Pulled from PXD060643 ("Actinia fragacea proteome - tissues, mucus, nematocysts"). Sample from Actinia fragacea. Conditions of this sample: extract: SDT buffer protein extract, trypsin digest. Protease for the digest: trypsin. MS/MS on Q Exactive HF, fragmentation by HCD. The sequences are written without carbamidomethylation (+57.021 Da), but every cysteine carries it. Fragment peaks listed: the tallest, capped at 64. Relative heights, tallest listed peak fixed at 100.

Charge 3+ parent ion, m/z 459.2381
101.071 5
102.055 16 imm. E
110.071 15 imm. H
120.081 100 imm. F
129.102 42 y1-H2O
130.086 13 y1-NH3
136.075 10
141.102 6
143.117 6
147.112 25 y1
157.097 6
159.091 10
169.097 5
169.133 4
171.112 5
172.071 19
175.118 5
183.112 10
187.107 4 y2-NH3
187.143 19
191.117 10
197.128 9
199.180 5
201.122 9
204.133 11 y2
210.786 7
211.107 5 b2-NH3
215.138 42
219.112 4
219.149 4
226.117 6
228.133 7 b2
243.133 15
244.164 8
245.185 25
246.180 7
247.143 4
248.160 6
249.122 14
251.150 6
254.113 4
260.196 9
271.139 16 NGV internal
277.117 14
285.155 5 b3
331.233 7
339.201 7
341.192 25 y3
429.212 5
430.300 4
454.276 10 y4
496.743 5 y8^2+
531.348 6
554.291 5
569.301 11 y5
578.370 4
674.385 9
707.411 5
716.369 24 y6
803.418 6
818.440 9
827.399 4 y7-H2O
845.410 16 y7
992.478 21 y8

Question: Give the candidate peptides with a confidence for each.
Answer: INGVFEFDIHGK (prob. 99%)

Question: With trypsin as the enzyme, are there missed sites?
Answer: Zero.

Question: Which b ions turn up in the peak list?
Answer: b2 and b3.

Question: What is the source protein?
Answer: Hydroxysteroid dehydrogenase-like protein 2 (LOC116299747, A0A6P8IDJ4, Actinia tenebrosa), residues 323 to 334.